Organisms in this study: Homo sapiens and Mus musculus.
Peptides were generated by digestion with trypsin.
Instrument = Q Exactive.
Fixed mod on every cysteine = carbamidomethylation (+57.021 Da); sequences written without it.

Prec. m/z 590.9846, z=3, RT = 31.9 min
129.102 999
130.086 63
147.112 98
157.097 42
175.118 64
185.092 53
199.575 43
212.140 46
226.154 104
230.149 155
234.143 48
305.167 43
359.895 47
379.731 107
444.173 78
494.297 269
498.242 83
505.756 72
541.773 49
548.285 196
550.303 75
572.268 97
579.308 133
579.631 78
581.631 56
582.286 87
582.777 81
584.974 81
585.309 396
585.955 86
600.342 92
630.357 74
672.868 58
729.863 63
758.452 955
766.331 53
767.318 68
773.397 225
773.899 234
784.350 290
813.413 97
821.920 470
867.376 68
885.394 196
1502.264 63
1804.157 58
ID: KPSDGSPDTKPSRLASK [99%]
PTMs: none
Calculated monoisotopic mass: 1769.9272 Da
Share of listed intensity explained: 82%
Bonds covered: 9 of 16
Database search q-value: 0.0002
Source protein: Proline-rich protein PRCC (PRCC, Q92733)
Protein's organism: Homo sapiens
Measured neutral mass: 1769.932 Da
Residues the ladder does not order: D4-S6, P7-D8, P11-A15
What each peak is: 129.102 y1-H2O, 130.086 y1-NH3, 147.112 y1, 157.097 b3^2, 185.092 internal PS, 212.140 internal TK-H2O, 226.154 b2, 230.149 internal TK, 234.143 y2, 379.731 y7^2, 444.173 internal PSDGS, 494.297 y9^2, 498.242 b10-H2O^2, 548.285 y16^3, 572.268 b6, 584.974 prec-H2O^3, 585.309 prec-NH3^3, 600.342 y11^2, 758.452 y7, 766.331 b8-H2O, 767.318 b8-NH3, 773.397 y15^2, 773.899 y15^2 M+1, 784.350 b8, 813.413 y16-NH3^2, 821.920 y16^2, 867.376 b9-H2O, 885.394 b9